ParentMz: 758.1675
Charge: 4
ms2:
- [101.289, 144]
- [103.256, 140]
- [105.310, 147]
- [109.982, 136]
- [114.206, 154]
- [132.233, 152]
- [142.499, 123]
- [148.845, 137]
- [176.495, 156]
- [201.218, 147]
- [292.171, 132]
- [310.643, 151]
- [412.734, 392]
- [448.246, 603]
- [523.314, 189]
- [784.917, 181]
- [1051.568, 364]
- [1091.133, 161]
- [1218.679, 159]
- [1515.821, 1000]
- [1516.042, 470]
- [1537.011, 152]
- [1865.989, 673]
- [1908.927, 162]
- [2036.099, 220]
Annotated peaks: 1865.99: y15; 448.25: b6²⁺; 412.73: b5²⁺; 1051.57: b8; 2036.10: y17; 784.92: y12²⁺
Peptide: (+229.16)-HELTNAVGLPSIPVHPIGYDDAQK(+229.16)
Estimated probability: 0.90
Modifications: a TMT 6/10/11-plex tag on the N-terminus and a TMT 6/10/11-plex tag on K24
Molecular formula: C131[13C]8H219N33[15N]2O40
Theoretical neutral mass: 3028.6388 Da
Matched intensity: 38%
Bonds covered: 6 of 23
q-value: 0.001
Species: Mus musculus
Measured neutral mass: 3028.641 Da

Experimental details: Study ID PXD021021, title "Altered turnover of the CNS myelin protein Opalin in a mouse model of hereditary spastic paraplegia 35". Organism: Mus musculus. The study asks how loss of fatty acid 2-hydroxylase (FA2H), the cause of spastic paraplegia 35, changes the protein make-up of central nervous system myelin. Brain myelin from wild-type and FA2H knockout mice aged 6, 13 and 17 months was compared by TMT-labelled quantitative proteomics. Experimental condition: material: brain myelin; mixed conditions: wild type and FA2H knockout at 6, 13 and 17 months. Proteolysis was carried out with trypsin. The measurements were made on LTQ Orbitrap Velos. These are deconvoluted peaks, so an ion of higher charge, the precursor included, can appear at its 1+ m/z.